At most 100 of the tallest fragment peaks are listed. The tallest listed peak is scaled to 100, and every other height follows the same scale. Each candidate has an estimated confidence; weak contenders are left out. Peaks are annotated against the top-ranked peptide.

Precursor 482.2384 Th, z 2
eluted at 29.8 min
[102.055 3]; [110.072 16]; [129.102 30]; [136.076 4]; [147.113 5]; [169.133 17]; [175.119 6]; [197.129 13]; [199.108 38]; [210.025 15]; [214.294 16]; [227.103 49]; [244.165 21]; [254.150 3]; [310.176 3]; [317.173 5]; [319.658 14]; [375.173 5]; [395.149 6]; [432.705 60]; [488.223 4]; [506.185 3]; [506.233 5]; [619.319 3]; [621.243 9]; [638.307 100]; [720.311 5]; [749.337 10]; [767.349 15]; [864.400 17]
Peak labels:
147.113 → y1
244.165 → y2
638.307 → y5
319.658 → y5²⁺
767.349 → y6
864.400 → y7
432.705 → y7²⁺
197.129 → b2
720.311 → b6
129.102 → y1-H2O
749.337 → y6-H2O
375.173 → y6-H2O²⁺
169.133 → a2
199.108 → internal PE-CO
227.103 → internal PE
395.149 → internal PC[+57.0215]H
621.243 → internal PEPC[+57.0215]H
102.055 → E immonium
110.072 → H immonium
Best hit: VPEPC[+57.0215]HPK
Probability correct: 0.99
Modified residues: carbamidomethylation on C5
Theoretical neutral mass: 962.4644 Da
Mass error: -2.2 ppm
Matched intensity: 86%
Cleavages seen: 5 of 7
Taxon: Mus musculus

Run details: Biological source: Mus musculus. Sample details: strain: mHippoE-2; material: hippocampal cell line lysate; extract: RNA pulldown, streptavidin-agarose, biotin elution. Protein digestion was performed with trypsin. The mass spectrometer was Q Exactive HF.